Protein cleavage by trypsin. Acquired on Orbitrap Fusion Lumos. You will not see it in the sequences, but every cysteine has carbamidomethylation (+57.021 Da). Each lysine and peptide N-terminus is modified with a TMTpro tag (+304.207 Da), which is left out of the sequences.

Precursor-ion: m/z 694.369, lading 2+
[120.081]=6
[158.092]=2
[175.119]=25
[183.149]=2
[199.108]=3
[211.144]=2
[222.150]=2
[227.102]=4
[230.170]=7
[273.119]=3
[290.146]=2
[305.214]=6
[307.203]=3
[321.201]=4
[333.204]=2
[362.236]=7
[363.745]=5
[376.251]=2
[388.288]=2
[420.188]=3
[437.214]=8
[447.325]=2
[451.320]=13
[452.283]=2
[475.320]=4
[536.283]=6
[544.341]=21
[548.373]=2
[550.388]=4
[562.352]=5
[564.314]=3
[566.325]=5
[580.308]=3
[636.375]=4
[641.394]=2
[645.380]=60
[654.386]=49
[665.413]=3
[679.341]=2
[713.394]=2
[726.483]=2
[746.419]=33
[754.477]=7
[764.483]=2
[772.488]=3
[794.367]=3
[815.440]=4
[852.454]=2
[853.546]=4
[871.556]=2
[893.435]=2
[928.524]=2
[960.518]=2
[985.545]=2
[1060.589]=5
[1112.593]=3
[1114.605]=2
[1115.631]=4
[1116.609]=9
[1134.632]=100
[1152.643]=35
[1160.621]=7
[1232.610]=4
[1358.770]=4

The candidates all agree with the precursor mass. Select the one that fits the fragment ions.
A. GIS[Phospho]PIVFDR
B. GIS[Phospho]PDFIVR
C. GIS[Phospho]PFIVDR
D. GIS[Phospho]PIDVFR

Answer: A
Series b and y, matched ions: 8 for A, 4 for B, 5 for C and 6 for D.

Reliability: 0.99
Peak assignments: 645.380 [precursor-H3PO4++] | 746.419 [y6] | 175.119 [y1] | 544.341 [b3-H3PO4] | 437.214 [y3] | 754.477 [b5-H3PO4] | 362.236 [b1] | 536.283 [y4] | 120.081 [immonium F] | 305.214 [intact tag] | 475.320 [b2] | 853.546 [b6-H3PO4] | 815.440 [y7-H3PO4] | 273.119 [y2-NH3] | 420.188 [y3-NH3] | 641.394 [b4-H3PO4] | 928.524 [y8-H3PO4] | 290.146 [y2] | 158.092 [y1-NH3] | 447.325 [a2] | 852.454 [b5]